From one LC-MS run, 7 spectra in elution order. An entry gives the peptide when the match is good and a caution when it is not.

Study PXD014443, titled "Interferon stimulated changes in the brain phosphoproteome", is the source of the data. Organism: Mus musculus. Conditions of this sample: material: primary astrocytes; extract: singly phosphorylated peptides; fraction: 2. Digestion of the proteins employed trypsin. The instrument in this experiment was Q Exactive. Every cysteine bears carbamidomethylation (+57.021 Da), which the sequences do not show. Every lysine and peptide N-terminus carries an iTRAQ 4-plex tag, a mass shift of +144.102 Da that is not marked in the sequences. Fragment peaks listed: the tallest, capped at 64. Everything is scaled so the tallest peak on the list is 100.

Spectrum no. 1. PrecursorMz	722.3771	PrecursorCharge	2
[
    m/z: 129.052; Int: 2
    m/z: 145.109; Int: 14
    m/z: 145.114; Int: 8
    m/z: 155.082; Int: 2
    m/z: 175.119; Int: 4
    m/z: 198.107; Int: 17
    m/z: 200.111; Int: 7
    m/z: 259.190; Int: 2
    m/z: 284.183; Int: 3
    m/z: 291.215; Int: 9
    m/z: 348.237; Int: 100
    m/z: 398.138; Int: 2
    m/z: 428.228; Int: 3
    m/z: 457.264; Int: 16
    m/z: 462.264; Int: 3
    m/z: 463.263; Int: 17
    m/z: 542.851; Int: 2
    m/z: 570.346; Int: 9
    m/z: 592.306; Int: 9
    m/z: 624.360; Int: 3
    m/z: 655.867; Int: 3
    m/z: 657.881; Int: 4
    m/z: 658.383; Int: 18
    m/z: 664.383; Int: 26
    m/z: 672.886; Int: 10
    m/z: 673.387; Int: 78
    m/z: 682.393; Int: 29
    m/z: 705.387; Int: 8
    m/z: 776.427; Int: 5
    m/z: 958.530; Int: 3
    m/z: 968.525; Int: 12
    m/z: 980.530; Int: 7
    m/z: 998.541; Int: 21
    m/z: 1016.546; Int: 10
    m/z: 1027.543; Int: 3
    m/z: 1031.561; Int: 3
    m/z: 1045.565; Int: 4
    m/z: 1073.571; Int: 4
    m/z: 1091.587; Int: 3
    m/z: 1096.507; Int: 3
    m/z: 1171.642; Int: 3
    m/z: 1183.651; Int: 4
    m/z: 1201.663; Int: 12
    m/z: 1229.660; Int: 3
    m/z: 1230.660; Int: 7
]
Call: RSS(+79.97)LAIEDGK
Est. probability: 75%
Competing matches: RS(+79.97)SLAIEDGK [20%]
Positional isomers that this scan does not fully resolve.
Peak identities for the leading candidate: 348.237 y2, 673.387 precursor-98(2+), 998.541 b8-98, 463.263 y3, 457.264 b3-98, 145.109 whole tag, 291.215 y1, 592.306 y4, 570.346 b4-98, 705.387 y5, 776.427 y6, 1045.565 y9-98, 1096.507 b8, 958.530 y8-98

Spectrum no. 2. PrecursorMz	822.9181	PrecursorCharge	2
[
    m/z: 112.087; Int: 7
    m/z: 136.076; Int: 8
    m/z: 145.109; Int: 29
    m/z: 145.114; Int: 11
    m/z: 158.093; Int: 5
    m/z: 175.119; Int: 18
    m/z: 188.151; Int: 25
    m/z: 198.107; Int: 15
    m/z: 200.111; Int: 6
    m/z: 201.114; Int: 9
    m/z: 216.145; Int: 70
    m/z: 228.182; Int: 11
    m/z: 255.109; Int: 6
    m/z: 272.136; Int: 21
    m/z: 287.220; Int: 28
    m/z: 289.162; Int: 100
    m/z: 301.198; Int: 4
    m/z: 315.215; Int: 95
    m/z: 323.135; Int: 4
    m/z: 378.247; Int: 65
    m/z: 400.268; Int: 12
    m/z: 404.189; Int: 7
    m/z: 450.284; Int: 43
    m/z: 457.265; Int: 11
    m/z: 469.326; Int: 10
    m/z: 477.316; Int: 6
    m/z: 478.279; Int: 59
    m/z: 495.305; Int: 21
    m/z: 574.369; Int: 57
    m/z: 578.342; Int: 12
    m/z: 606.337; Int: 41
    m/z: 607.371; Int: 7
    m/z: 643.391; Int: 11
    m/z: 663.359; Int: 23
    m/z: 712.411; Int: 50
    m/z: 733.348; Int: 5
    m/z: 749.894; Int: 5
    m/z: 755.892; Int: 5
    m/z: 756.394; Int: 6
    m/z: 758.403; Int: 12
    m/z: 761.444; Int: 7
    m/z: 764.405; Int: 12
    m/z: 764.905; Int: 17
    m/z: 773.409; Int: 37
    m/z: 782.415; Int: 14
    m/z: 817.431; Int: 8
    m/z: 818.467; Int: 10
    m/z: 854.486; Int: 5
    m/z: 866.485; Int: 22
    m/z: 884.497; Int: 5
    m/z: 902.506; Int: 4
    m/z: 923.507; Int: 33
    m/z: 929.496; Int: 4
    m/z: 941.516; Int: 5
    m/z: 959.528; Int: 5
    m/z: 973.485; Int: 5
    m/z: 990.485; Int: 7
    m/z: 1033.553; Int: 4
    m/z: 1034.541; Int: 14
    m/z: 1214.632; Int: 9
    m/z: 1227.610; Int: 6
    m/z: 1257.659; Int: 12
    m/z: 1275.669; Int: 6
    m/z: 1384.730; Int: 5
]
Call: AVYQGPGSS(+79.97)PVKS
Est. probability: 90%
Competing matches: AVYQGPGS(+79.97)SPVKS [10%]
Positional isomers that this scan does not fully resolve.
Mass error: +3.2 ppm
Peak identities for the leading candidate: 315.215 b2, 216.145 b1, 378.247 y2, 478.279 b3, 574.369 y4, 450.284 a3, 606.337 b4, 145.109 whole tag, 287.220 a2, 188.151 a1, 663.359 b5, 578.342 a4, 643.391 y5-98, 469.326 int. PVK, 136.076 immonium Y, 817.431 b7, 477.316 y3, 941.516 y9-98, 973.485 b9-98, 884.497 y8-98

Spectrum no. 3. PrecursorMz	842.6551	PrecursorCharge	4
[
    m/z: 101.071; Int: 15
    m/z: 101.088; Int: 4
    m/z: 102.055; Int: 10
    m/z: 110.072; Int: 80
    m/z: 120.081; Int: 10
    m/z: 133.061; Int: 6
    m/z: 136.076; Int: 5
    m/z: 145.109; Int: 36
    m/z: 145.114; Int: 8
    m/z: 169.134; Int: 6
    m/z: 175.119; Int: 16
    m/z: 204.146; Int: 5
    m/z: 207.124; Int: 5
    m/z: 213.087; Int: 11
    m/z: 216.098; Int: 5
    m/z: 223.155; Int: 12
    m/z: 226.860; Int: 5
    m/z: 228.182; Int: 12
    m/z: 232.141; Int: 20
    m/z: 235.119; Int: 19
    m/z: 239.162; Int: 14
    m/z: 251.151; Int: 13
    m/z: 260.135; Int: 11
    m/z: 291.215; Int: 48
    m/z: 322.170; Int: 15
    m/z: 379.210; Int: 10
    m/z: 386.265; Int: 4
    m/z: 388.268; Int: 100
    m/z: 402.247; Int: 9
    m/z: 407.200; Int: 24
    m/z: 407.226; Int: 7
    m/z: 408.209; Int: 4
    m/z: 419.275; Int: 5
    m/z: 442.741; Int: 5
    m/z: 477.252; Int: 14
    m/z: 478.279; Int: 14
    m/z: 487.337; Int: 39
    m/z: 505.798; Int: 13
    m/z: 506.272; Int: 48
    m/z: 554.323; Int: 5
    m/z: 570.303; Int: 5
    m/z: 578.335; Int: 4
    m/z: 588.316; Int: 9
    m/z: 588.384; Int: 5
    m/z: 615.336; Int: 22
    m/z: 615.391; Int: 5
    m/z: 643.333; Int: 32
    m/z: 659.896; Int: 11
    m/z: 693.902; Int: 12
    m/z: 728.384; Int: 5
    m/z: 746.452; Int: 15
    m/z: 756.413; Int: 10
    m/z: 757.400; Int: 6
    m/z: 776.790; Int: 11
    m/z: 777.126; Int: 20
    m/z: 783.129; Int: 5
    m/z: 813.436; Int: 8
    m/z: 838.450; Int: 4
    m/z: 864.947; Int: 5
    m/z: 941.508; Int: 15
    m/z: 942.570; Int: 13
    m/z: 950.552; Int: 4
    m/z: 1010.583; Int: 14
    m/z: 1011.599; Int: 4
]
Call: DFVHLGAS(+79.97)PDTNGKSSLPHS(+79.97)QENLPK
Est. probability: 90%
Mass error: -2.9 ppm
Peak identities: 388.268 y2, 110.072 immonium H, 506.272 b3, 291.215 y1, 145.109 whole tag, 643.333 b4, 407.200 b2, 615.336 a4, 232.141 a1, 235.119 int. PH, 322.170 b4(2+), 101.071 immonium Q, 941.508 y7-98, 477.252 b8-98(2+), 478.279 a3, 251.151 int. HL, 223.155 int. HL-28, 260.135 b1, 213.087 int. PD, 102.055 immonium E, 120.081 immonium F, 756.413 b5, 379.210 a2, 588.316 y9-98(2+), 813.436 b6, 407.226 b6(2+), 757.400 int. PDTNGK, 216.098 int. TN, 615.391 y4, 442.741 b7(2+), 207.124 int. PH-28

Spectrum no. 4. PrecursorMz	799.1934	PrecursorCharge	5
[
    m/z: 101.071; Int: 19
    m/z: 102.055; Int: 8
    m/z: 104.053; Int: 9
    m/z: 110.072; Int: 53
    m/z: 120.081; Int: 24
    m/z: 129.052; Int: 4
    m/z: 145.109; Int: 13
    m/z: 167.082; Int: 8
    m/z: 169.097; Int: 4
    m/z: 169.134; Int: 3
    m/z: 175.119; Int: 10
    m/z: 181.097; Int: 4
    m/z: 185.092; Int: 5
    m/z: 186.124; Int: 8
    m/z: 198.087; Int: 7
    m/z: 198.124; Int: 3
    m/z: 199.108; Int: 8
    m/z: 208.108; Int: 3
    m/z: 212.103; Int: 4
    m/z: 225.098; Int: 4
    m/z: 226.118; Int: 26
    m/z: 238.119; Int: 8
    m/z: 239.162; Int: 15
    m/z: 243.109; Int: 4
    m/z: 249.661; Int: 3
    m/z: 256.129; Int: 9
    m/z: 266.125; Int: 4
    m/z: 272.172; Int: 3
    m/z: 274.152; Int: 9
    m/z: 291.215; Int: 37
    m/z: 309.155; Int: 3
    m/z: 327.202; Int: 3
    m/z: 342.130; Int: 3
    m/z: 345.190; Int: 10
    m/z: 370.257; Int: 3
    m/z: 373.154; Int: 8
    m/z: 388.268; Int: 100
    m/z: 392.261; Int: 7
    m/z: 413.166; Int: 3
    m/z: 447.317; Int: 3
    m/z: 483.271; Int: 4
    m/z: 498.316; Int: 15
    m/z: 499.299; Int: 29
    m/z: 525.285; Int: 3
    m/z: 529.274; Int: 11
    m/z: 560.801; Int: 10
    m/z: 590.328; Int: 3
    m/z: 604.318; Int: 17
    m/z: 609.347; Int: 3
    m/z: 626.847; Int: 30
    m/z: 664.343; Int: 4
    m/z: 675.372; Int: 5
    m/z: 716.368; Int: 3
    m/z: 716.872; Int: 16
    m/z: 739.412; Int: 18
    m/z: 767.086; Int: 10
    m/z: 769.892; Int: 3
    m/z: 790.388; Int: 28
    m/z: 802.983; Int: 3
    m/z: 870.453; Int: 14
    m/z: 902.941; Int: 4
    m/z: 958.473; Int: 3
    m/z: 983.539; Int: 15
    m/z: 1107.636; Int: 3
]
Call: EAPSPLMIHSPQM(+15.99)PQFQSLTHQS(+79.97)PPQQNVQPK
Est. probability: 70%
Competing matches: EAPSPLMIHSPQM(+15.99)PQFQS(+79.97)LTHQSPPQQNVQPK [10%]; EAPSPLMIHSPQM(+15.99)PQFQSLT(+79.97)HQSPPQQNVQPK [5%]
Positional isomers that this scan does not fully resolve.
Peak identities for the leading candidate: 388.268 y2, 110.072 immonium H, 291.215 y1, 499.299 y3-17, 790.388 b13(2+), 226.118 int. PQ, 120.081 immonium F, 101.071 immonium Q, 739.412 b6, 604.318 b10(2+), 716.872 b12(2+), 498.316 y3-18, 983.539 b8, 870.453 b7, 145.109 whole tag, 529.274 b4, 560.801 b9(2+), 345.190 b2, 104.053 immonium M, 274.152 b1, 256.129 int. APS, 167.082 int. PS-18, 102.055 immonium E, 238.119 int. APS-18, 373.154 int. PQM(+15.99), 186.124 y2-17(2+), 185.092 int. PS, 266.125 int. HQ, 169.097 int. AP, 225.098 int. HS, 243.109 int. QN, 902.941 b15(2+), 664.343 int. PPQQNV, 370.257 y2-18, 198.124 int. PQ-28, 590.328 y9(2+)

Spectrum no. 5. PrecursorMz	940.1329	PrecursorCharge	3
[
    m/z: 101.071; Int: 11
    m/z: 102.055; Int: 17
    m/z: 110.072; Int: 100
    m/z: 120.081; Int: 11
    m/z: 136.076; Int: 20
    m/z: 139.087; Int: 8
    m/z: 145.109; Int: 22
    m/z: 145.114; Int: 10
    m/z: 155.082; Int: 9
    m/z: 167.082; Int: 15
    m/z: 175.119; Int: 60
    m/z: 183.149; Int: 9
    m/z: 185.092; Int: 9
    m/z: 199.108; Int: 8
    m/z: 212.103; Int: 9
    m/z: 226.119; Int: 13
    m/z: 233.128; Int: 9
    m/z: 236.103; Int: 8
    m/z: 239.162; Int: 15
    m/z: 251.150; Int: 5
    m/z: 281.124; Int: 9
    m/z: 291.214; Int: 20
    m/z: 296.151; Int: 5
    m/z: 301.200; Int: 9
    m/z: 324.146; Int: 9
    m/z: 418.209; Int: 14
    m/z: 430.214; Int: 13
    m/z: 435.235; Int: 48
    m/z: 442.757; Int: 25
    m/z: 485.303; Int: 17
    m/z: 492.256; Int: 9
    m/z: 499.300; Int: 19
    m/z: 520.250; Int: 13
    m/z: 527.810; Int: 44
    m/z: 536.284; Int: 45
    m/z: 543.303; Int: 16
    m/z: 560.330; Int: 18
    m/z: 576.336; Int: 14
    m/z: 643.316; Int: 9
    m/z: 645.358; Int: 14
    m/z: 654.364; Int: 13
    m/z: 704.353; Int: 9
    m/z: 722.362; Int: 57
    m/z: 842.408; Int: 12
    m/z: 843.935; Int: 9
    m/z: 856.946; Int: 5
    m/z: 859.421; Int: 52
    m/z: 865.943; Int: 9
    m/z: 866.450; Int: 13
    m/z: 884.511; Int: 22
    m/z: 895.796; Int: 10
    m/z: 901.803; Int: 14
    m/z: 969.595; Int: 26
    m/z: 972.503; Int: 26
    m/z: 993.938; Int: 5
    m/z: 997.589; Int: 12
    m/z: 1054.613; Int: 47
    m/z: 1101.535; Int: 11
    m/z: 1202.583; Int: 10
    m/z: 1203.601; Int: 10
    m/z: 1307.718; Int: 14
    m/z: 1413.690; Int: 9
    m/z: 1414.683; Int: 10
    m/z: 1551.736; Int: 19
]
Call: ATSRPINLGPSS(+79.97)PNTEIHWTPYR
Est. probability: 85%
Competing matches: ATSRPINLGPS(+79.97)SPNTEIHWTPYR [10%]
Positional isomers that this scan does not fully resolve.
Mass error: +1.7 ppm
Peak identities for the leading candidate: 110.072 immonium H, 175.119 y1, 722.362 y5, 859.421 y6, 435.235 y3, 1054.613 b9, 536.284 y4, 527.810 b9(2+), 969.595 a8, 972.503 y7, 442.757 b7(2+), 145.109 whole tag, 884.511 b7, 136.076 immonium Y, 499.300 b8(2+), 560.330 b4, 102.055 immonium E, 543.303 b4-17, 167.082 int. PS-18, 1307.718 b12-98, 576.336 b10(2+), 418.209 y3-17, 430.214 y6(2+), 654.364 b12-98(2+), 997.589 b8, 1414.683 y11 13C, 155.082 int. GP, 212.103 int. PN, 324.146 int. HW, 185.092 int. PS, 1413.690 y11, 704.353 y5-18, 199.108 int. TP, 251.150 int. IH, 296.151 int. HW-28

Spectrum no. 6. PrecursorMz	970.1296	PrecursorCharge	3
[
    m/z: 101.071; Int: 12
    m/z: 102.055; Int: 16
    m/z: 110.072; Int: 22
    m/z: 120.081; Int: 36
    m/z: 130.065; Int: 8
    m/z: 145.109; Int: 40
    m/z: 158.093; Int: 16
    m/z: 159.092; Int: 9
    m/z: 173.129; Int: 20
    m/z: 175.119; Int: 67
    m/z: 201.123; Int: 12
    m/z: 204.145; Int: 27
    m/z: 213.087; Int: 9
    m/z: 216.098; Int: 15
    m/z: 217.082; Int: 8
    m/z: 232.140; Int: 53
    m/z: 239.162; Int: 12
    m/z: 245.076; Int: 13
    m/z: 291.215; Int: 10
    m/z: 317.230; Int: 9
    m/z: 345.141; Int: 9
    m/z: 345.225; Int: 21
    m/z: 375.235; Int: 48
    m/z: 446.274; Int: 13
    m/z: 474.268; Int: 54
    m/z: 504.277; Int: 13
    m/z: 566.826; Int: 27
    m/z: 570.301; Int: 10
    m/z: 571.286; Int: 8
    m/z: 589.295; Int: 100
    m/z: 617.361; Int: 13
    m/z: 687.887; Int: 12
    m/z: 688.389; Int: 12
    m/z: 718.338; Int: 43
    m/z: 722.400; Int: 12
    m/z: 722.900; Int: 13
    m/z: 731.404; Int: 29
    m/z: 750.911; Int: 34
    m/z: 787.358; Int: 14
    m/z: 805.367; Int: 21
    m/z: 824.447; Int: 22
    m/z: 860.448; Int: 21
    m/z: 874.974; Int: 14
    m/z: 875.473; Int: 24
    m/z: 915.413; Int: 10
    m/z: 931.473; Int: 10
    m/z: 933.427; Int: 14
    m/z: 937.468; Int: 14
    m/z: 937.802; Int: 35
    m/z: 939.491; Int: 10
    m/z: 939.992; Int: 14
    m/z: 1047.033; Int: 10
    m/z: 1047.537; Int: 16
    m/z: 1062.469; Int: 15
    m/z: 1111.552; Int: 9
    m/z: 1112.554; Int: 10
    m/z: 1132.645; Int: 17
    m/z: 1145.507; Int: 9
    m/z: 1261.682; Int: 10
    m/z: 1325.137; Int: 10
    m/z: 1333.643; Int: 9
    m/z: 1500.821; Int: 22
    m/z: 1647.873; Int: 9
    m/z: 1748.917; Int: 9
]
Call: SLEDESQETFGS(+79.97)LEKENLESLR
Est. probability: 99%
Mass error: +1.4 ppm
Peak identities: 589.295 b4, 175.119 y1, 474.268 b3, 232.140 b1, 375.235 y3, 718.338 b5, 145.109 whole tag, 120.081 immonium F, 937.802 precursor-98(3+) 13C, 750.911 y12-98(2+), 731.404 y6, 566.826 y8(2+), 204.145 a1, 875.473 y14-98(2+) 13C, 824.447 y13-98(2+), 1500.821 y12-98, 860.448 y7, 345.225 b2, 805.367 b6, 173.129 int. SL-28, 1132.645 y8, 102.055 immonium E, 1047.537 y17-98(2+) 13C, 158.093 y1-17, 1062.469 b8, 216.098 int. SQ, 939.992 y15-98(2+) 13C, 787.358 b6-18, 937.468 precursor-98(3+), 874.974 y14-98(2+), 933.427 b7, 245.076 int. ED, 722.900 y11-98(2+) 13C, 617.361 y5, 446.274 a3, 504.277 y4, 688.389 y10(2+) 13C, 101.071 immonium Q, 722.400 y11-98(2+), 201.123 int. SL, 687.887 y10(2+), 939.491 y15-98(2+), 1261.682 y9, 915.413 b7-18, 1047.033 y17-98(2+), 317.230 a2, 1647.873 y13-98, 1111.552 y18-98(2+), 345.141 int. ESQ, 1145.507 b9-18, 1748.917 y14-98, 217.082 int. ES, 571.286 b4-18

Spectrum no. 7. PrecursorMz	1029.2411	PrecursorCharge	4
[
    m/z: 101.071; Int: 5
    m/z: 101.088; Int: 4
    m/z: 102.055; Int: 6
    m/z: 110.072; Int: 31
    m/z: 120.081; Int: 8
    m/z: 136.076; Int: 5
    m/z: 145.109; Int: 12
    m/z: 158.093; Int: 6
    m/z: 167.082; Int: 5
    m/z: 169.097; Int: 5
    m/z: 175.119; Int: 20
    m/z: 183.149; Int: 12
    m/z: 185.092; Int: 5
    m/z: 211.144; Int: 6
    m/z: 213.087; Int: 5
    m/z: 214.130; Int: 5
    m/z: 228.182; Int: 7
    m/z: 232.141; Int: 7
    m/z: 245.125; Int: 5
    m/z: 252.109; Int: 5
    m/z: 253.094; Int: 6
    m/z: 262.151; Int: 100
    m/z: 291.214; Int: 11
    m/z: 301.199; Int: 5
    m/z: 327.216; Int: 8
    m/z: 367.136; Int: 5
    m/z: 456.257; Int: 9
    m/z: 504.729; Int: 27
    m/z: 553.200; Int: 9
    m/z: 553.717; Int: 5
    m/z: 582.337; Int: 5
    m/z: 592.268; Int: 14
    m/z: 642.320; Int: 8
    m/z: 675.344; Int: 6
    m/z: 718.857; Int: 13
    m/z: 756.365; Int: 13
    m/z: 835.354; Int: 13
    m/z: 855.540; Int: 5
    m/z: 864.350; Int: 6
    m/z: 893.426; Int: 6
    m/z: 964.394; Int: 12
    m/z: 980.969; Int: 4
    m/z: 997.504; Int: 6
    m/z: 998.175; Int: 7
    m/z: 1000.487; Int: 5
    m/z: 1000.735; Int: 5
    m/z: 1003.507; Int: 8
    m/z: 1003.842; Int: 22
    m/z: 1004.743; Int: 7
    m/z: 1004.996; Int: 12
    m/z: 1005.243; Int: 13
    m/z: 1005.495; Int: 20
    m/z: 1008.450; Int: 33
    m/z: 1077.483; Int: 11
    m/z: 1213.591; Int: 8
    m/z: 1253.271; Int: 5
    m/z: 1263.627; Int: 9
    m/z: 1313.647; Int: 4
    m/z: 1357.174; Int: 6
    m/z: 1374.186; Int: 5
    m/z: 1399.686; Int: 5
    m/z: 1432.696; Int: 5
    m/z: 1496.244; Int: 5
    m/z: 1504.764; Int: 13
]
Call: S(+79.97)LEGENHDPLSSVVKEEQMAESKLENESQDSR
Est. probability: 99%
Mass error: +3.4 ppm
Peak identities: 262.151 y2, 1008.450 b8-98, 110.072 immonium H, 504.729 b8-98(2+), 1003.842 y24(3+) 13C, 175.119 y1, 1005.495 precursor-98(4+) 13C3, 592.268 y5, 756.365 b6-98, 835.354 y7, 1005.243 precursor-98(4+) 13C2, 718.857 y11(2+), 1504.764 y24(2+), 145.109 whole tag, 964.394 y8, 1004.996 precursor-98(4+) 13C, 183.149 int. PL-28, 1077.483 y9, 456.257 b3-98, 1003.507 y24(3+), 327.216 b2-98, 1213.591 y18(2+), 642.320 b5-98, 1004.743 precursor-98(4+), 158.093 y1-17, 211.144 int. PL, 102.055 immonium E, 253.094 int. HD, 675.344 y10(2+), 101.071 immonium Q, 553.717 b8(2+), 213.087 int. DP, 1399.686 y22(2+), 367.136 int. NHD, 252.109 int. NH, 185.092 int. DP-28, 1496.244 y24-17(2+), 245.125 y2-17